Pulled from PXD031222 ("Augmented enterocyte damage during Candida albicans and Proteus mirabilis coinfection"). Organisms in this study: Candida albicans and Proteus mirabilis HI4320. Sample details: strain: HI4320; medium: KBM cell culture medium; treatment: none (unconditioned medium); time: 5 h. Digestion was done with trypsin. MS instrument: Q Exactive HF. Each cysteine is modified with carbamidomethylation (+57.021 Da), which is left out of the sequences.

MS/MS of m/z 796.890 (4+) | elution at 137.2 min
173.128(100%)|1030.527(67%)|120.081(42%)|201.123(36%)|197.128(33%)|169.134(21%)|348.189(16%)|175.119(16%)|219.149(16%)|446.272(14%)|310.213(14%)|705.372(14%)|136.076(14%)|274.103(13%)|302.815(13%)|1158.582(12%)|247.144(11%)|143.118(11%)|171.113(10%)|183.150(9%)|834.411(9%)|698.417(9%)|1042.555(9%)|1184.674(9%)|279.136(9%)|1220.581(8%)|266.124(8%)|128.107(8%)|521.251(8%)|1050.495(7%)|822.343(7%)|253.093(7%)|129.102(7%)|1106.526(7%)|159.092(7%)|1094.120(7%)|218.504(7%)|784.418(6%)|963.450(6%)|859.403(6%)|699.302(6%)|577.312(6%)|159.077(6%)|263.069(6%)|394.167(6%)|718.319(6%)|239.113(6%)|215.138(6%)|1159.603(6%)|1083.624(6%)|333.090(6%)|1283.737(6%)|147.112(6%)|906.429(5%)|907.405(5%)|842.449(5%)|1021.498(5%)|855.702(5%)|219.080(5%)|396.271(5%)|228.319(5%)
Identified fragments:
immonium F 120.081
immonium Y 136.076
internal IG-28 143.118
internal AS 159.077
internal PV-28 169.134
internal IG 171.113
a2 173.128
y1 175.119
internal PV 197.128
b2 201.123
internal FV-28 219.149
internal TH 239.113
internal FV 247.144
internal HD 253.093
internal HQ 266.124
b3 348.189
y4 446.272
y5 577.312
y6 705.372
y7 834.411
b8 963.450
y9 1030.527
b9 1050.495
y10 1158.582
b11 1220.581
Assignment: SIFVYTHDSIGLGEDGPTHQPVEQMASLR
Estimated probability: 90%
Other contenders: none close
Monoisotopic mass: 3183.5295 Da | Explained intensity: 66% | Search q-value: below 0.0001 | Precursor neutral mass: 3183.531 Da